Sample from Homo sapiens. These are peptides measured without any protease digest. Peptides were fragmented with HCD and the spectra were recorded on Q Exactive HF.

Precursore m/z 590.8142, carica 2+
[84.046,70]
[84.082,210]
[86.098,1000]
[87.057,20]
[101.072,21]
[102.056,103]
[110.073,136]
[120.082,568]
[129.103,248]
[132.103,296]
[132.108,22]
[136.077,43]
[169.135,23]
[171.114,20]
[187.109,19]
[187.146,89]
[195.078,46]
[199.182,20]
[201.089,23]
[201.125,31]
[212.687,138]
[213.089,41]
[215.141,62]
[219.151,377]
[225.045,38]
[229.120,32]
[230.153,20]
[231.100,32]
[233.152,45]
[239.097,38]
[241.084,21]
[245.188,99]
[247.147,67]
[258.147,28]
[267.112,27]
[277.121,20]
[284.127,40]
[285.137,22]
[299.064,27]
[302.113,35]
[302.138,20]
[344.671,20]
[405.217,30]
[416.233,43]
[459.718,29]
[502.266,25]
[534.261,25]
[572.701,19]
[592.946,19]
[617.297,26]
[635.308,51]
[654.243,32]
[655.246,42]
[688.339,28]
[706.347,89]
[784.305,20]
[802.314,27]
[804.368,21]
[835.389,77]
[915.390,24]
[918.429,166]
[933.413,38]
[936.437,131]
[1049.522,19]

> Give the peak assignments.
immonium E-H2O 84.046, immonium K-NH3 84.082, immonium L/I 86.098, immonium E 102.056, immonium F 120.082, y(1) 132.103, internal TL-CO 187.146, internal AE 201.089, internal ET-H2O 213.089, internal TL 215.141, a(2) 230.153, internal ET 231.100, y(2) 245.188, b(2) 258.147, internal EF 277.121, internal ETA-H2O 284.127, internal ETA 302.138, b(6)-H2O++ 344.671, b(3) 405.217, b(8)-H2O++ 459.718, b(4) 534.261, b(5)-H2O 617.297, b(5) 635.308, b(6)-H2O 688.339, b(6) 706.347, b(7) 835.389, b(8)-H2O 918.429, b(8) 936.437, b(9) 1049.522

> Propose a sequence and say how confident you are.
KEFETAETLL (firm, 99%)